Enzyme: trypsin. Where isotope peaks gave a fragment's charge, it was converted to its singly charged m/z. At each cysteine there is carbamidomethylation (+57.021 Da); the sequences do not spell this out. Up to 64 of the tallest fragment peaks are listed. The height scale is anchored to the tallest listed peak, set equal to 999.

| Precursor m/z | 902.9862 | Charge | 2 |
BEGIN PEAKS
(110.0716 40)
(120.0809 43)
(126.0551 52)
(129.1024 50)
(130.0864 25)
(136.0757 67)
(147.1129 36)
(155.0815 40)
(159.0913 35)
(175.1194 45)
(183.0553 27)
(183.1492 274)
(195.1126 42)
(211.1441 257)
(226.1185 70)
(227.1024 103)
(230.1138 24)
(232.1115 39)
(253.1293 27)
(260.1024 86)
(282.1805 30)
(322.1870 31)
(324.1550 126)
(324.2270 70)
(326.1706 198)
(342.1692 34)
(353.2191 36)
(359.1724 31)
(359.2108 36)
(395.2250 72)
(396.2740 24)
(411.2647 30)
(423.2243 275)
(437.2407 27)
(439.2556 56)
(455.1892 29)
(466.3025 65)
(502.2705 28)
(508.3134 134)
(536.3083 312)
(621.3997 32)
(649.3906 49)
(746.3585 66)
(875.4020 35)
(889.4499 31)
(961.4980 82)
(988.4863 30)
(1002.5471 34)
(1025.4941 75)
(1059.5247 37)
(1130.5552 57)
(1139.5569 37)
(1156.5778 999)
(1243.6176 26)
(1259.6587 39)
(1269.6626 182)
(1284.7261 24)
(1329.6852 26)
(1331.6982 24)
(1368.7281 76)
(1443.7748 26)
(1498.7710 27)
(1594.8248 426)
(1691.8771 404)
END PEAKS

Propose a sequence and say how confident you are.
{"IPPEVIPALENCLPSR": 0.99}

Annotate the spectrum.
y1 (175.1194), a2 (183.1492), int(PP) (195.1126), b2 (211.1441), int(PE) (227.1024), int(IPA) (282.1805), int(PPE) (324.1550), int(PEV) (326.1706), int(PPEV) (423.2243), b4 (437.2407), int(PEVI) (439.2556), a5 (508.3134), b5 (536.3083), a6 (621.3997), b6 (649.3906), y6 (746.3585), y7 (875.4020), y8 (988.4863), y9 (1059.5247), y10-17 (1139.5569), y10 (1156.5778), y11 (1269.6626), y12 (1368.7281), y14 (1594.8248), y15 (1691.8771)